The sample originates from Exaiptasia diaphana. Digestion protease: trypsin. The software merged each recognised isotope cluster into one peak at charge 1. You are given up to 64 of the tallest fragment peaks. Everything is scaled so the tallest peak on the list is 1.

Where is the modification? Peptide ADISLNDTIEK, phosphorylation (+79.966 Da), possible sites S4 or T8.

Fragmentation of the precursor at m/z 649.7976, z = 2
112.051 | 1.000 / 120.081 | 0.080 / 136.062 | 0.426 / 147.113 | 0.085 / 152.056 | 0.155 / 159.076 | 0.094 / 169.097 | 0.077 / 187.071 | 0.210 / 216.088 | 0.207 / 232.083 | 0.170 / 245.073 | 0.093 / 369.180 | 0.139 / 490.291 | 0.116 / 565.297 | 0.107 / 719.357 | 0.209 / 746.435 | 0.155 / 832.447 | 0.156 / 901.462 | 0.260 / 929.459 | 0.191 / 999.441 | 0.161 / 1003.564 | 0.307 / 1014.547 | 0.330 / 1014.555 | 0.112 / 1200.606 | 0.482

Modification site S4, peptide ADIS[Phospho]LNDTIEK. Ion(s) y4 at 490.291, y6 at 719.357 and y7 at 832.447: match for S4, no match for T8.

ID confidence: 99%
Ion assignments: y1 147.11, a2 159.08, b2 187.07, b4-H3PO4 369.18, y4 490.29, y10-H3PO4 2+ 565.30, y6 719.36, y7 832.45, y8-H3PO4 901.46, y8 999.44, y9-H3PO4 1014.55